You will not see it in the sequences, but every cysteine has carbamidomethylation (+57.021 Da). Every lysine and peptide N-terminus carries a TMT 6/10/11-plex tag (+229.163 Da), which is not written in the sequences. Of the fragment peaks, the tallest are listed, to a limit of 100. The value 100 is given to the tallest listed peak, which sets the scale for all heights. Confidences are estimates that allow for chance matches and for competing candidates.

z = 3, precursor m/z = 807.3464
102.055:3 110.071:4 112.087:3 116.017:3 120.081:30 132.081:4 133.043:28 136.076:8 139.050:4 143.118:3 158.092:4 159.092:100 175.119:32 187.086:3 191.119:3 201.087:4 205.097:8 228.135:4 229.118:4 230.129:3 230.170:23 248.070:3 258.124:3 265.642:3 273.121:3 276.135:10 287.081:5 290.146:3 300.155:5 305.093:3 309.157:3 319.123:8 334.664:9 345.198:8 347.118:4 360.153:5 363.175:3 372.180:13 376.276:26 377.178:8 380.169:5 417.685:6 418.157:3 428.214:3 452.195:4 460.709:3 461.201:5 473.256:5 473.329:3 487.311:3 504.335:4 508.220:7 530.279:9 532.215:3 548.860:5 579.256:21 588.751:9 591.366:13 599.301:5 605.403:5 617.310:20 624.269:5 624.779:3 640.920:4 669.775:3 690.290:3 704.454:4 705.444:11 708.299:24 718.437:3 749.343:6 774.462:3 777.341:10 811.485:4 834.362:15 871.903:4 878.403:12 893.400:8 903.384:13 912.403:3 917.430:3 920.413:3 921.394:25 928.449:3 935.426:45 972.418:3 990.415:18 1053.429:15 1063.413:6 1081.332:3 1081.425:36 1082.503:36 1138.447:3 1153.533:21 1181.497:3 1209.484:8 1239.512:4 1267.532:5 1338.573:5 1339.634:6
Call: DQGSCGSCWAFGAVEAMSDR
Assignment confidence: firm
Chemical formula: C96[13C]4H151N28[15N]O35S3; Theoretical neutral mass: 2419.0194 Da; Bonds covered: 18 of 19; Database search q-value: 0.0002
Interpreted peaks: y1 +R 175.119, y2 +D 290.146, y3 +S 377.178, y4 +M 508.220, y5 +A 579.256, y6 +E 708.299, y8 +AV 878.403, y9 +G 935.426, y10 +F 1082.503, y11 +A 1153.533, b1 +D 345.198, b2 +Q 473.256, b3 +G 530.279, b4 +S 617.310, b5 +C 777.341, b6 +G 834.362, b7 +S 921.394, b8 +C 1081.425, y1-NH3 158.092, y2-NH3 273.121, y3-NH3 360.153, y6-H2O 690.290, b4-H2O 599.301, b7-H2O 903.384, b8-H2O 1063.413, a5 749.343, a7 893.400, a8 1053.429, internal EA 201.087, internal FG 205.097, internal GAV 228.135, internal VE 229.118, internal WA-CO 230.129, internal SC 248.070, internal WA 258.124, internal AFG 276.135, internal GSC-H2O 287.081, internal AVE 300.155, internal GSC 305.093, internal CW-CO 319.123, internal CW 347.118, internal CWA 418.157, E immonium 102.055, R-NH3 immonium 112.087, F immonium 120.081, C(cam) immonium 133.043, W immonium 159.092, intact tag 230.170

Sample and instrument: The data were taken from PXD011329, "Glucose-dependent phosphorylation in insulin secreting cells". Origin (species): Rattus norvegicus. Recorded for this sample: strain: INS-1E; material: cell lysate; medium: Krebs-Ringer bicarbonate HEPES buffer; extract: TiO2 phosphopeptide-enriched; multiplexed conditions: high glucose 16.7 mM and low glucose 2.5 mM at 5, 30 and 60 min. Digestion was done with trypsin. The mass spectrometer used for acquisition was LTQ Orbitrap Elite.